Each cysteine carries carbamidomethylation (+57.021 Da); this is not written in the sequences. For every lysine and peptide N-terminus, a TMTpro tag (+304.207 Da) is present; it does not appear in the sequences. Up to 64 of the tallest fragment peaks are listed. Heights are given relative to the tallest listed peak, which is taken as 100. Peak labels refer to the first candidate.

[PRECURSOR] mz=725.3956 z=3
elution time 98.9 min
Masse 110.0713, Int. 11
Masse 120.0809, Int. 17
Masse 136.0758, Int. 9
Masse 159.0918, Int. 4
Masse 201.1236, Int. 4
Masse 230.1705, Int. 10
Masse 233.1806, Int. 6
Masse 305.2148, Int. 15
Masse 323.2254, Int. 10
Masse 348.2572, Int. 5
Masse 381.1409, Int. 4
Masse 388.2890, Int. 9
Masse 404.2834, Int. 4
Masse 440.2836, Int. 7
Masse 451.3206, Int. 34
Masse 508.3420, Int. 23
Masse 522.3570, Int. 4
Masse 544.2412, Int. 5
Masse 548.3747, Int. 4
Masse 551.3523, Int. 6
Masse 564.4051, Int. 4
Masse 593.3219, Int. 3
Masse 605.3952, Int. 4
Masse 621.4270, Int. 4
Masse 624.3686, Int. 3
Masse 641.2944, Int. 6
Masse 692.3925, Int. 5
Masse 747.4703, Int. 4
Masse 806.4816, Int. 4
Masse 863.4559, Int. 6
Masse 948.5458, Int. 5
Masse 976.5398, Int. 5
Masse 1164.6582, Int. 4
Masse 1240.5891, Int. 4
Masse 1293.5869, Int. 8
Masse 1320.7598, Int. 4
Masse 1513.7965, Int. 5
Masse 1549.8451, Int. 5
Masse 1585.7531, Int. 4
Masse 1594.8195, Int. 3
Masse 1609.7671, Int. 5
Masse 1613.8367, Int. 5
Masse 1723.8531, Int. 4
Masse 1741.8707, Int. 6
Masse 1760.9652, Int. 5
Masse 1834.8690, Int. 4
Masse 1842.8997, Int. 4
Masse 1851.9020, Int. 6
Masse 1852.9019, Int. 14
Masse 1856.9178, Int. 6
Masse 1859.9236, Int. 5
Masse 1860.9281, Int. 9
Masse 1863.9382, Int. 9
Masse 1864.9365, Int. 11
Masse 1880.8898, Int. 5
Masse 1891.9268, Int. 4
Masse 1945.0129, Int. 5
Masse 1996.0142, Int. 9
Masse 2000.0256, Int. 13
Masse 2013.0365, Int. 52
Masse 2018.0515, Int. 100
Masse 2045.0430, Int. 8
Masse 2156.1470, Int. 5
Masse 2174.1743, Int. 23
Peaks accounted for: none made
Sequences that fit: unknown
Neutral mass: 2173.165 Da

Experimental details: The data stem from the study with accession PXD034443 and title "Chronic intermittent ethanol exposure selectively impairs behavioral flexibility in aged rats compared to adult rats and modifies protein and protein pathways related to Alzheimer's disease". Species of origin: Rattus norvegicus. The sample: material: hippocampus; time: young adult (8 weeks old at start); tmt mix: ethanol gavage and water gavage rats; fraction: 2. Proteolytic enzyme: trypsin. Spectra were acquired on Q Exactive HF.